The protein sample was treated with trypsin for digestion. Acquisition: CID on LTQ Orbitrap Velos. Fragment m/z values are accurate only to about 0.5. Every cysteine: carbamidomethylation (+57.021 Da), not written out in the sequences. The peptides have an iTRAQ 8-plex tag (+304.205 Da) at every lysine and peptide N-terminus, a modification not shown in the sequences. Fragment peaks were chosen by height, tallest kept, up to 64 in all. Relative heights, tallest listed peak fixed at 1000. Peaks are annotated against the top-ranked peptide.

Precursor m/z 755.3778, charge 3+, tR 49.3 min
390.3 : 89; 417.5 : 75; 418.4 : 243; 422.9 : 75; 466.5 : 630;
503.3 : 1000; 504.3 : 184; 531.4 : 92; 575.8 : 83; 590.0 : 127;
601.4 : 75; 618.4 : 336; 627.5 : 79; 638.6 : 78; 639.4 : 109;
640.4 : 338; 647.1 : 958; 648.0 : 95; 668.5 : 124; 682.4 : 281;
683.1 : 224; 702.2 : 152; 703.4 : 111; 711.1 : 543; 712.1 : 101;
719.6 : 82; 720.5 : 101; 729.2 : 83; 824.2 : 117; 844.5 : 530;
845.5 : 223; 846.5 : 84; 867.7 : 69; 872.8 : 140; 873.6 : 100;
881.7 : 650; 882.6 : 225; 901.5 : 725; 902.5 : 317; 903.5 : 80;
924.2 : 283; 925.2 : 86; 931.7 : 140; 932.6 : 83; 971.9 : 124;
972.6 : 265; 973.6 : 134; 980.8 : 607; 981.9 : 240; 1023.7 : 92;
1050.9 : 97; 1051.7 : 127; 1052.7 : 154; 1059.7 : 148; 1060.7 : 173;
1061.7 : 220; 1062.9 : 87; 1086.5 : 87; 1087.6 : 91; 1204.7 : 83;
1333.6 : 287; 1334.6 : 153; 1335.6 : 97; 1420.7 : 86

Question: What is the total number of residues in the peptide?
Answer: 17 residues.

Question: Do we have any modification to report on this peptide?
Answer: No, nothing to report.

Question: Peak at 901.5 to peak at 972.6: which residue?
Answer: Between the peaks lies a gap of 71.1, matching alanine (A), for which the residue mass is 71.0.

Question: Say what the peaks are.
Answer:
mz,ion
503.3,y4
618.4,y5 +D
844.5,y7 +PE
422.9,y7++
901.5,y8 +G
972.6,y9 +A
1086.5,y10 +N
1333.6,y12 +SC
867.7,y15++ +RED
924.2,y16++ +L
418.4,b1 +L
531.4,b2 +L
931.7,b5 +RED
466.5,b5++
590.0,b7++ +SC
647.1,b8++ +N
682.4,b9++ +A
1420.7,b10 +G
711.1,b10++
824.2,b12++ +PE
881.7,b13++ +D
601.4,y5-NH3
638.6,b8-NH3++
390.3,y3 or a1
504.3,y4 iso1
845.5,y7 iso1
902.5,y8 iso1
932.6,b5 iso1
973.6,y9 iso1
1334.6,y12 iso1

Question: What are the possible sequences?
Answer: LLREDSCNAGPEDIQSR - 99%